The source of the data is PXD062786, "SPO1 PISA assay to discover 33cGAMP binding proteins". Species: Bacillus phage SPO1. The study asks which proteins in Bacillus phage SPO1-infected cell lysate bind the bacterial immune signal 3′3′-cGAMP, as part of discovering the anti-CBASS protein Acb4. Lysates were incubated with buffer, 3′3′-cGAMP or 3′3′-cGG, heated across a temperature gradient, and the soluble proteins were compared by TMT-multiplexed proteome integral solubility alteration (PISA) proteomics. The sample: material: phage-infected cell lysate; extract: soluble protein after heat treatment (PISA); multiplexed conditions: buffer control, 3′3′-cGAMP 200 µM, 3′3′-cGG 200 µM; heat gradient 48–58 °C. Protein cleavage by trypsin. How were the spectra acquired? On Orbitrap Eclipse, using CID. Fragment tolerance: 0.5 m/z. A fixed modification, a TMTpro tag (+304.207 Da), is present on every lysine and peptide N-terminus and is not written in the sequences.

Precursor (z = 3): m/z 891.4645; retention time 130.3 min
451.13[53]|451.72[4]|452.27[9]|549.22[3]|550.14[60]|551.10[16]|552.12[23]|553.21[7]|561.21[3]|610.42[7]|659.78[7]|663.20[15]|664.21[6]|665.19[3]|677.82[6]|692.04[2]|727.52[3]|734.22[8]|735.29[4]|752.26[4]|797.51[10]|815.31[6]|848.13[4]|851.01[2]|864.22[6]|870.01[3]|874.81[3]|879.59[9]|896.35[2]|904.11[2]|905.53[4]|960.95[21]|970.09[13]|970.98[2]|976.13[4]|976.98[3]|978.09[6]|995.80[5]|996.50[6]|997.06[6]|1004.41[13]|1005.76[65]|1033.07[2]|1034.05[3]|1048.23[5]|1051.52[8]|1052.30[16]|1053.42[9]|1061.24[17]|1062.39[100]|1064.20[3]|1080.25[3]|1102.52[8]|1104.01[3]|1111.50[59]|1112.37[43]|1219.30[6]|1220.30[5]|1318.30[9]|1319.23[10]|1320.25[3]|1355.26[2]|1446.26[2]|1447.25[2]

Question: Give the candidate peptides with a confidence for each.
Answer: NAAADQTGWVQM(ox)TDEAIVK (confidence 99%)

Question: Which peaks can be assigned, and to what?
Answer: b17 2+ or y7-NH3 at 1062.39, b16 2+ at 1005.76, y2 at 550.14, b18 2+ at 1111.50, y1 at 451.13, b15-H2O 2+ at 960.95, y2 isotope at 551.10, y3 at 663.20, b15 2+ at 970.09, b12 2+ at 797.51, b10 at 1318.30, y4 at 734.22, b10 2+ at 659.78, y3 isotope at 664.21, b9 at 1219.30, y9 2+ at 677.82, b9 isotope at 1220.30, y4 isotope at 735.29, b3 at 561.21

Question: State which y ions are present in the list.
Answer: y1, y2, y3, y4 and y9.

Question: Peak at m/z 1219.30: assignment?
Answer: m/z 1219.30, ion b9, the first 9 residues (NAAADQTGW), charge 1+.